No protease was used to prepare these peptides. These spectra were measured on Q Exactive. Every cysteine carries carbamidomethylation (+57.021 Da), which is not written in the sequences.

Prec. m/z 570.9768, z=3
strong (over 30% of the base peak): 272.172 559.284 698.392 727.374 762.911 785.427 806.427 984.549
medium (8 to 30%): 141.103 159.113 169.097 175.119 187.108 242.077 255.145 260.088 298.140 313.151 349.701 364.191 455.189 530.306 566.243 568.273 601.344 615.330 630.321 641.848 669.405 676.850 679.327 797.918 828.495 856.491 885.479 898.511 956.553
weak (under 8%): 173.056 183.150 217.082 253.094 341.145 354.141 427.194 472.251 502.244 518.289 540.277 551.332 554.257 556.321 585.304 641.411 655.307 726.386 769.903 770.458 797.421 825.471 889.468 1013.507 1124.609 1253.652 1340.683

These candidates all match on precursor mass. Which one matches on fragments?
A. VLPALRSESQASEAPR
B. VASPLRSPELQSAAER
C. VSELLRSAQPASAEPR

C

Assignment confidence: very high
Peak labels: y1 (175.12); y2 (272.17); y4 (472.25); y5 (559.28); y6 (630.32); y7 (727.37); y7 2+ (364.19); y10 (1013.51); y11 2+ (585.30); y12 2+ (641.85); y13 2+ (698.39); y14 2+ (762.91); y15 2+ (806.43); b2 (187.11); b8 (856.49); b9 (984.55); y2-NH3 (255.15); y15-H2O 2+ (797.42); y15-NH3 2+ (797.92); b2-H2O (169.10); b3-H2O (298.14); a2 (159.11); a8 (828.50); a9 (956.55); int. SE (217.08)